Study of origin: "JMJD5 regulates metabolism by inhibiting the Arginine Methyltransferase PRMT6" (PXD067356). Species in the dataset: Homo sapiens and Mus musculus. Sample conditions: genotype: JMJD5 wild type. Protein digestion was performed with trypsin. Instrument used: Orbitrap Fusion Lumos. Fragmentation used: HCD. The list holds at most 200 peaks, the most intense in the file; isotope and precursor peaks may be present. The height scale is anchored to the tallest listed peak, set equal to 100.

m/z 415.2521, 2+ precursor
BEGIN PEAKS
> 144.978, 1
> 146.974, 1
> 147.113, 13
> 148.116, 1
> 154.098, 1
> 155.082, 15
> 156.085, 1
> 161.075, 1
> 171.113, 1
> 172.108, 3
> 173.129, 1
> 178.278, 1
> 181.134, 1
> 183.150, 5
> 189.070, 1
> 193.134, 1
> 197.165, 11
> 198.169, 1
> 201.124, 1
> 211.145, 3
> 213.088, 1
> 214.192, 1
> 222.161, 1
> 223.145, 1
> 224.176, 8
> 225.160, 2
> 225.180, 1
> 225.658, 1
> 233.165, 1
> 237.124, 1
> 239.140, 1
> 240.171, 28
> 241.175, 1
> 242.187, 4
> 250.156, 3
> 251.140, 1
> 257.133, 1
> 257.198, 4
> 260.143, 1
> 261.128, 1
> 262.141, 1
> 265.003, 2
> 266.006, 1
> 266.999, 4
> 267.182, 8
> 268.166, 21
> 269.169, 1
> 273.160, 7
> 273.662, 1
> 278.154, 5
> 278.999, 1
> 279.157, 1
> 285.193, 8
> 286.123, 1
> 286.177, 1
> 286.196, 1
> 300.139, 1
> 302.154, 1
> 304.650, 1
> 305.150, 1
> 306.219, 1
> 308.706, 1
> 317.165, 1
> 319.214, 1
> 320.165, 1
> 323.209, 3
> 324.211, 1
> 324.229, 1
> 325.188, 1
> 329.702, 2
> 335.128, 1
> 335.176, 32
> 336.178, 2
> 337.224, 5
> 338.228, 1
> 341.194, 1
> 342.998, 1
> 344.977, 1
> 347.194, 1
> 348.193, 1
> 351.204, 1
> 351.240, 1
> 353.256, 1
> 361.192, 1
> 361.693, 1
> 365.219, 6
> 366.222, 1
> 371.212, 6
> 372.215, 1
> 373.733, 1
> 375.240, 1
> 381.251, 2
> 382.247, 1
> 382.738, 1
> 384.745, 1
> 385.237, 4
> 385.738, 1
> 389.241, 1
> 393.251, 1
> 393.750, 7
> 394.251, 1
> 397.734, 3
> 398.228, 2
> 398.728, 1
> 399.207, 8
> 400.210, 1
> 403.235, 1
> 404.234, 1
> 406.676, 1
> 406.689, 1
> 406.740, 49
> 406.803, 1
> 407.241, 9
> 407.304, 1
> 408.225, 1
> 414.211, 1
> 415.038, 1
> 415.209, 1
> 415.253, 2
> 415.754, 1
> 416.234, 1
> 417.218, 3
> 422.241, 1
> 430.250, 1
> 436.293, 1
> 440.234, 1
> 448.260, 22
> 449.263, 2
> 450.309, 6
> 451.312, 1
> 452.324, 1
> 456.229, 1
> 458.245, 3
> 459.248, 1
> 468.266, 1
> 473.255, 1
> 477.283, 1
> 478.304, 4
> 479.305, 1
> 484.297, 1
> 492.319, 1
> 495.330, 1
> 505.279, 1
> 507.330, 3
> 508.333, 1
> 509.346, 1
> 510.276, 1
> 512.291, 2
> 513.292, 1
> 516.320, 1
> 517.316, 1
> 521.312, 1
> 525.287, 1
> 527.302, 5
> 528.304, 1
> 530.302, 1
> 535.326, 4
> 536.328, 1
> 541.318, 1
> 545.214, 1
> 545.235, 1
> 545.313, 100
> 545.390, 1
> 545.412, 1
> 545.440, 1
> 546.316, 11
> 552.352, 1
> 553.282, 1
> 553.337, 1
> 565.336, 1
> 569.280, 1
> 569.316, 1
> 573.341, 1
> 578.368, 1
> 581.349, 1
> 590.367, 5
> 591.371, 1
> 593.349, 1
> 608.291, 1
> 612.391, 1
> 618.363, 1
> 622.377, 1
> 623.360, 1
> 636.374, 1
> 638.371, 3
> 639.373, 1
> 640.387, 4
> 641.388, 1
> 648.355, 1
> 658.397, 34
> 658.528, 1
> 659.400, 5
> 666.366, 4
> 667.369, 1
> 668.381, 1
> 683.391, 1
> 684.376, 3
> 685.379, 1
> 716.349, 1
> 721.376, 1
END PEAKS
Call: (carb)-KLPIGMK
Confidence: probable, 90%
Theoretical neutral mass: 828.4891 Da | Precursor error: +0.6 ppm | Bonds covered: 6 of 6 | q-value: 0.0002 | Observed mass: 828.490 Da | Order taken from the database: none
Labelled peaks: 147.113 is y(1) | 148.116 is y(1) M+1 | 161.075 is internal GM-CO | 171.113 is internal IG | 172.108 is b(1) | 183.150 is internal LP-CO | 189.070 is internal GM | 211.145 is internal LP | 257.198 is a(2) | 260.143 is y(2)-H2O | 261.128 is y(2)-NH3 | 267.182 is b(2)-H2O | 268.166 is b(2)-NH3 | 269.169 is b(2)-NH3 M+1 | 273.160 is y(5)++ | 273.662 is y(5)++ M+1 | 278.154 is y(2) | 279.157 is y(2) M+1 | 285.193 is b(2) | 286.196 is b(2) M+1 | 302.154 is internal IGM | 317.165 is y(3)-H2O | 324.229 is internal LPI | 329.702 is y(6)++ | 335.176 is y(3) | 336.178 is y(3) M+1 | 365.219 is b(3)-NH3 | 366.222 is b(3)-NH3 M+1 | 381.251 is internal LPIG | 382.247 is b(3) | 399.207 is internal PIGM | 400.210 is internal PIGM M+1 | 406.740 is p-NH3++ | 407.241 is p-NH3++ M+1 | 415.253 is p++ | 415.754 is p++ M+1 | 430.250 is y(4)-H2O | 448.260 is y(4) | 449.263 is y(4) M+1 | 478.304 is b(4)-NH3 | 479.305 is b(4)-NH3 M+1 | 495.330 is b(4) | 535.326 is b(5)-NH3 | 536.328 is b(5)-NH3 M+1 | 545.313 is y(5) | 552.352 is b(5) | 658.397 is y(6) | 659.400 is y(6) M+1 | 666.366 is b(6)-NH3 | 667.369 is b(6)-NH3 M+1 | 683.391 is b(6)